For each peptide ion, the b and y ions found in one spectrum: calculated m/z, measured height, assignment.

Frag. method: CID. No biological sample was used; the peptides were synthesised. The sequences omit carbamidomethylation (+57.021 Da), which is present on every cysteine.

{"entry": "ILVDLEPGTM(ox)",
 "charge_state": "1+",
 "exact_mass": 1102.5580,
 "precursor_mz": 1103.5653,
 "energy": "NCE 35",
 "data": {"421.18": [100, "y4+"], "550.22": [5, "y5+"], "663.30": [2, "y6+"], "683.40": [12, "b6+"], "778.33": [2, "y7+"], "780.45": [2, "b7+"], "837.47": [3, "b8+"], "877.40": [2, "y8+"], "938.52": [18, "b9+"]}}

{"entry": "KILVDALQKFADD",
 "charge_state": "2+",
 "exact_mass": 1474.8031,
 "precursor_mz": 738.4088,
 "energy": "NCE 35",
 "data": {"242.19": [2, "b2+"], "249.07": [5, "y2+"], "320.11": [2, "y3+"], "355.27": [3, "b3+"], "362.17": [2, "y6++"], "418.71": [2, "y7++"], "441.28": [3, "b8++"], "454.34": [8, "b4+"], "467.18": [4, "y4+"], "505.32": [2, "b9++"], "511.74": [5, "y9++"], "569.37": [17, "b5+"], "578.86": [8, "b10++"], "595.27": [18, "y5+"], "614.38": [41, "b11++"], "617.82": [8, "y11++"], "640.40": [15, "b6+"], "671.89": [100, "b12++"], "674.36": [13, "y12++"], "723.33": [38, "y6+"], "753.49": [12, "b7+"], "836.41": [15, "y7+"], "881.55": [17, "b8+"], "907.45": [15, "y8+"], "1009.64": [17, "b9+"], "1022.48": [14, "y9+"], "1121.55": [6, "y10+"], "1156.71": [8, "b10+"], "1227.75": [6, "b11+"], "1234.63": [9, "y11+"], "1347.72": [5, "y12+"]}}

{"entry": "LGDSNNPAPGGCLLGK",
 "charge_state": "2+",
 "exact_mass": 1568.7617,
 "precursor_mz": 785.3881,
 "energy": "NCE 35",
 "data": {"317.22": [3, "y3+"], "430.30": [2, "y4+"], "485.26": [2, "y10++"], "487.21": [2, "b5+"], "590.33": [2, "y5+"], "599.31": [1, "y12++"], "601.26": [12, "b6+"], "642.82": [4, "y13++"], "647.35": [4, "y6+"], "698.31": [2, "b7+"], "700.34": [2, "y14++"], "704.38": [5, "y7+"], "728.85": [2, "y15++"], "769.35": [27, "b8+"], "801.43": [100, "y8+"], "866.40": [2, "b9+"], "872.47": [8, "y9+"], "969.52": [79, "y10+"], "1083.56": [11, "y11+"], "1140.47": [1, "b12+"], "1197.60": [3, "y12+"], "1253.56": [3, "b13+"], "1366.64": [9, "b14+"], "1423.66": [2, "b15+"]}}

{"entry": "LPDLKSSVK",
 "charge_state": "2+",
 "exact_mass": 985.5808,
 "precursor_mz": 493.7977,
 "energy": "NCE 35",
 "data": {"211.14": [3, "b2+"], "326.17": [6, "b3+"], "331.22": [4, "y6++"], "388.73": [19, "y7++"], "420.25": [6, "y4+"], "437.26": [100, "y8++"], "439.26": [2, "b4+"], "548.34": [7, "y5+"], "567.35": [2, "b5+"], "661.42": [13, "y6+"], "776.45": [19, "y7+"], "840.48": [6, "b8+"], "873.50": [9, "y8+"]}}

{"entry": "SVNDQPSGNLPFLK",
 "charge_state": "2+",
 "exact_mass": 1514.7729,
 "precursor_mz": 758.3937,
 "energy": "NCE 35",
 "data": {"260.20": [1, "y2+"], "301.15": [2, "b3+"], "416.18": [5, "b4+"], "504.32": [35, "y4+"], "544.24": [19, "b5+"], "550.81": [3, "y10++"], "617.40": [6, "y5+"], "665.34": [28, "y12++"], "714.88": [1, "y13++"], "728.32": [3, "b7+"], "731.45": [3, "y6+"], "788.47": [4, "y7+"], "875.50": [3, "y8+"], "899.39": [2, "b9+"], "972.55": [100, "y9+"], "1012.47": [17, "b10+"], "1100.61": [6, "y10+"], "1215.64": [4, "y11+"], "1256.59": [2, "b12+"], "1329.68": [2, "y12+"], "1369.67": [6, "b13+"]}}

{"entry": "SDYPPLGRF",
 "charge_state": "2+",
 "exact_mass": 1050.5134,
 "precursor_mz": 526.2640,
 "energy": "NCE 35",
 "data": {"166.09": [1, "y1+"], "203.07": [2, "b2+"], "295.18": [3, "y5++"], "322.19": [5, "y2+"], "343.70": [100, "y6++"], "366.13": [22, "b3+"], "379.21": [10, "y3+"], "425.23": [42, "y7++"], "443.72": [6, "b8++"], "463.18": [11, "b4+"], "482.75": [4, "y8++"], "492.29": [1, "y4+"], "589.35": [23, "y5+"], "673.32": [6, "b6+"], "686.40": [70, "y6+"], "730.34": [1, "b7+"], "849.46": [5, "y7+"], "886.44": [2, "b8+"]}}